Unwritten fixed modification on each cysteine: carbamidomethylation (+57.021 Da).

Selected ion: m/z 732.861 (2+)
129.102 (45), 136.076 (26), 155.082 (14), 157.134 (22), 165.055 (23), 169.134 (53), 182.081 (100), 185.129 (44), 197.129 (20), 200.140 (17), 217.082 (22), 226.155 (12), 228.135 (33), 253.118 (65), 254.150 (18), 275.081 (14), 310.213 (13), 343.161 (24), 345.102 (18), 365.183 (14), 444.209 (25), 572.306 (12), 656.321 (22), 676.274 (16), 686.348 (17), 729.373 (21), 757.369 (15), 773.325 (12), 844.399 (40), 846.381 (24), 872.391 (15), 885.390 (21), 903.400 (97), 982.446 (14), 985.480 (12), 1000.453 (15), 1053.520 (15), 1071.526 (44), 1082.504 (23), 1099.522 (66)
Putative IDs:
1. GGIDTKNCGPVIAY (prob. 0.99)
Intensity explained: 75%
Bonds covered: 11 of 13
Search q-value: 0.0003
Precursor neutral mass: 1463.707 Da
Order taken from the database: G1-I3
Peak annotations:
129.102 45 unknown
136.076 26 Imm-Y
155.082 14 internal GP
157.134 22 internal IA-CO
165.055 23 unknown
169.134 53 internal PV-CO
182.081 100 y_1
185.129 44 internal IA
197.129 20 internal PV
200.140 17 a_3
217.082 22 internal DT
226.155 12 unknown
228.135 33 b_3
253.118 65 y_2
254.150 18 internal GPV
275.081 14 internal NC
310.213 13 internal PVI
343.161 24 b_4
345.102 18 unknown
365.183 14 unknown
444.209 25 b_5
572.306 12 b_6
656.321 22 unknown
676.274 16 unknown
686.348 17 b_7
729.373 21 unknown
757.369 15 unknown
773.325 12 unknown
844.399 40 unknown
846.381 24 b_8
872.391 15 unknown
885.390 21 b_9-H2O
903.400 97 b_9
982.446 14 b_10-H2O
985.480 12 unknown
1000.453 15 b_10
1053.520 15 unknown
1071.526 44 a_11
1082.504 23 b_11-NH3
1099.522 66 b_11

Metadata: Organism of origin: Caenorhabditis elegans. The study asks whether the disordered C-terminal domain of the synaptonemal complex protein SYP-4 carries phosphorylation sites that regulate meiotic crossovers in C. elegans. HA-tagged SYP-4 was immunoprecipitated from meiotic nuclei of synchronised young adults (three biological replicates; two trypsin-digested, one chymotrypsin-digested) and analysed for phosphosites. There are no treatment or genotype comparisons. Conditions of this sample: strain: syp-4::ha(ie29); gfp::cosa-1(meIs8); genotype: HA-tagged SYP-4, GFP-tagged COSA-1; material: meiotic nuclei from germline; time: young adult (48 hours after L1); medium: peptone-enriched nematode growth medium with E. coli OP50; treatment: bait: anti-HA antibody (SYP-4::HA); extract: anti-HA immunoprecipitation, in-gel digestion. The protein sample was treated with chymotrypsin for digestion.